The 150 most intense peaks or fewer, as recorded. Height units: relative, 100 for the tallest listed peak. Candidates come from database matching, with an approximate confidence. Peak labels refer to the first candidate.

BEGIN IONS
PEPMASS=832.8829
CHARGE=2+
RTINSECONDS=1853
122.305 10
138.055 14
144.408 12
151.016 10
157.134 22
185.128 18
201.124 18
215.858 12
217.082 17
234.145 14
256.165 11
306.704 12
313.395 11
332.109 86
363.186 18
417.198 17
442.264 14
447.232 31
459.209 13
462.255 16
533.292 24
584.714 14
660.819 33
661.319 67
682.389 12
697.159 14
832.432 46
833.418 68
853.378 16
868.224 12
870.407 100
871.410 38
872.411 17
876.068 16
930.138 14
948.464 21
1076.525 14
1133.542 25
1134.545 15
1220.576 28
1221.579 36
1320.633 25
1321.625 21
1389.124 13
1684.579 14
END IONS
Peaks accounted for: y2 +SK (234.145); y3 +E (363.186); y4 +V (462.255); y5 +A (533.292); y9 (948.464); y10 +Q (1076.525); y11 +G (1133.542); y12 +S (1220.576); b2 +TD (217.082); b3 +D (332.109); y11 M+1 (1134.545); y12 M+1 (1221.579)
Assignment: TDDISGQANTEAVESK
Estimated probability: 99%
Molecular formula: C66H109N19O31; Intensity explained: 29%; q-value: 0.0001; Protein match: Poly(A)-specific ribonuclease PARN (PARN, A0A671TQS3); Species: Sparus aurata; Neutral mass: 1663.751 Da; Residues the ladder does not order: T1-D2, A8-E11, S15-K16

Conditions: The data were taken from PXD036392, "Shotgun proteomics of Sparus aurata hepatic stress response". Sample source (organism): Sparus aurata. Liver proteins extracted in urea/thiourea/CHAPS, cleaned up, SP3 digestion with Trypsin/LysC; 500 ng peptides on nanoLC (50 cm C18 EASY-Spray) coupled to Q Exactive, positive-mode DDA top-10 HCD, label-free. Recorded for this sample: material: liver; trial: overcrowding; time: 54 days. The peptides come from proteins digested with trypsin. For these measurements the instrument was Q Exactive.